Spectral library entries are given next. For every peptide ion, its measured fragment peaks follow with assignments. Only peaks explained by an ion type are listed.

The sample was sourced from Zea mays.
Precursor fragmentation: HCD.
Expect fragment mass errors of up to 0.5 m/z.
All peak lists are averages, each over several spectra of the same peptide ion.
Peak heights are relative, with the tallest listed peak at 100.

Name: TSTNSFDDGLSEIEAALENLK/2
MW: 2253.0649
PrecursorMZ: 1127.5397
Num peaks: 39
147.15 12 y1
189.20 9 b2
243.28 10 y2-NH3
260.27 11 y2
272.26 15 b3-H2O
357.25 21 y3-NH3
374.29 29 y3
386.26 11 b4-H2O
404.35 9 b4
473.30 14 b5-H2O
485.39 18 y4-H2O
491.34 14 b5
503.37 33 y4
504.35 12 y4 M+1
565.34 8 y10(2+)
616.47 54 y5
617.41 14 y5 M+1
620.44 11 b6-H2O
670.50 9 y6-NH3
687.48 46 y6
688.45 14 y6 M+1
758.50 39 y7
759.51 9 y7 M+1
887.58 48 y8
888.65 9 y8 M+1
1000.66 33 y9
1001.59 12 y9 M+1
1129.65 30 y10
1130.69 9 y10 M+1
1216.70 100 y11
1217.71 35 y11 M+1
1329.86 15 y12
1386.83 42 y13
1387.95 18 y13 M+1
1501.89 28 y14
1502.92 11 y14 M+1
1616.96 36 y15
1617.98 18 y15 M+1
1763.92 15 y16
Estimated probability: 99%